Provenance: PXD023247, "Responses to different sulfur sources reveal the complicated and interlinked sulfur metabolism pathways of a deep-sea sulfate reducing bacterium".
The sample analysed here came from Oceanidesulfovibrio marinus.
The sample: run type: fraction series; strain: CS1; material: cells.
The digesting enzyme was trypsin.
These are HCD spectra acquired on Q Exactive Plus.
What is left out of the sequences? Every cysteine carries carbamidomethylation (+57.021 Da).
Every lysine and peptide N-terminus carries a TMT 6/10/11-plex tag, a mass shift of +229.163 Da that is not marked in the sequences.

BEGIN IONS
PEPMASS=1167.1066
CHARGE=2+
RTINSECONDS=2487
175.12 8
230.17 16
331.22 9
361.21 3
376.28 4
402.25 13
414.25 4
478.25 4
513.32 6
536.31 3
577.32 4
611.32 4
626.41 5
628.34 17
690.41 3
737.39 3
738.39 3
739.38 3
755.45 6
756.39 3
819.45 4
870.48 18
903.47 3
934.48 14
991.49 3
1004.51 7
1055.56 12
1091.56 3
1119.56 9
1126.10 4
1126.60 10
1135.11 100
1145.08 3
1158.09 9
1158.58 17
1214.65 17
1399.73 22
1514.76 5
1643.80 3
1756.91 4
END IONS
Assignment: TM(+15.99)VLEDGQPITFQPEGGIR
ID confidence: 0.99
Calculated monoisotopic mass: 2332.1936 Da
Share of listed intensity explained: 91%
Bonds covered: 14 of 18
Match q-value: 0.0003
Protein: Ribonuclease J (rnj, A0ABX6NHR6)
Protein positions: 412-430
Order not shown by the fragments: P9-I10, P14-E15, G16-I18
Peak labels: 175.12 [y1], 230.17 [intact tag], 331.22 [b1], 402.25 [y4], 414.25 [b2-CH4SO], 478.25 [b2], 513.32 [b3-CH4SO], 577.32 [b3], 611.32 [y6-NH3], 626.41 [b4-CH4SO], 628.34 [y6], 690.41 [b4], 738.39 [y7-H2O], 755.45 [b5-CH4SO], 756.39 [y7], 819.45 [b5], 870.48 [b6-CH4SO], 903.47 [y8], 934.48 [b6], 991.49 [b7], 1004.51 [y9], 1055.56 [b8-CH4SO], 1091.56 [a8], 1119.56 [b8], 1135.11 [precursor-CH4SO++], 1158.09 [precursor-H2O++], 1158.58 [precursor-NH3++], 1214.65 [y11], 1399.73 [y13], 1514.76 [y14], 1643.80 [y15]